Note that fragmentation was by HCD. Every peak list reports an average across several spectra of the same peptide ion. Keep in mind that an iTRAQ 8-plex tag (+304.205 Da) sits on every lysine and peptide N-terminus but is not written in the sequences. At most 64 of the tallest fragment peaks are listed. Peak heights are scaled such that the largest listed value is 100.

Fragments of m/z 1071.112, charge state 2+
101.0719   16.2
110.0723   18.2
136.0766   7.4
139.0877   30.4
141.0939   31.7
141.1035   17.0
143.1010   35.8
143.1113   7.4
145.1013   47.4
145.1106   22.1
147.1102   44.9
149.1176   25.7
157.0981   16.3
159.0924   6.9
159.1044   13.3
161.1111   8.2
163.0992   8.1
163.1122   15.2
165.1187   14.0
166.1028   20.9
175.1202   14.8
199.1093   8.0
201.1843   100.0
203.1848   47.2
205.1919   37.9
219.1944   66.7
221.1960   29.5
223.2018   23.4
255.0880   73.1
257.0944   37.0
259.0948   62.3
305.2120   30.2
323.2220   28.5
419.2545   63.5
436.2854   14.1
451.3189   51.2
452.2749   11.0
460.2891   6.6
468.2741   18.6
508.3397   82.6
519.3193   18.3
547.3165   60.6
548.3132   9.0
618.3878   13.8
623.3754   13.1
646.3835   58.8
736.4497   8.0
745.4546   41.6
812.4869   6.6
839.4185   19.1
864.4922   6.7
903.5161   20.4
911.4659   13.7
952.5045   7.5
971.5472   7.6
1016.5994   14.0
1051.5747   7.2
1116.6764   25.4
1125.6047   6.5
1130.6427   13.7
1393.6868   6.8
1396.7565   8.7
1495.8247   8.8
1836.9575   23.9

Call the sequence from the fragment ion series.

Precursor m/z 1071.112 at 2+ works out to 2140.209 Da neutral mass.

y-ion series, C-terminus onward, starting at 19.018 (water plus a proton):
y1 451.3189: +432.3011 = K(+304.21)
y2 508.3397: +57.0208 = G
y3 623.3754: +115.0357 = D
y4 736.4497: +113.0743 = L/I
y5 864.4922: +128.0425 = Q
y7 1125.6047: +261.1125 = a gap that could be F + N
y? 1396.7565: +271.1518 = a gap, not read here
y? 1495.8247: +99.0682 = V
Between the last y ion and the whole peptide (MH+): 645.39 = a gap, not read here

b series, reading in from the N-terminus, initial value a proton (1.007):
b1 419.2545: +418.2472 = N with the terminal +304.21
b2 547.3165: +128.0620 = Q
b3 646.3835: +99.0670 = V
b4 745.4546: +99.0711 = V
b6 903.5161: +158.0615 = a gap that could be A + S, or G + T
b7 1016.5994: +113.0833 = L/I
b8 1130.6427: +114.0433 = N

Given the precursor mass, the b ion at 1130.6427 and the y ion at 864.4922 break bonds that are 147.09 apart: F

Sequence with mass gaps: NQVV[gap 158.0615]LNFQLDGK. Any L could be I.

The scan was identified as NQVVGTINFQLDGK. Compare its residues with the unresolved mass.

158.0615: GT, 158.069 by calculation
Its calculated mass is 2140.210 Da, and the precursor gives 2140.209.

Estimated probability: 0.99
Marked peaks: immonium Q 101.07; intact tag 305.21; b1 419.25; y1 451.32; y2 508.34; a2 519.32; b2 547.32; b2 iso1 548.31; a3 618.39; y3 623.38; b3 646.38; y4 736.45; b4 745.45; y5 864.49; b6 903.52; b7 1016.60; y7 1125.60; b8 1130.64; y10 1396.76; y11 1495.82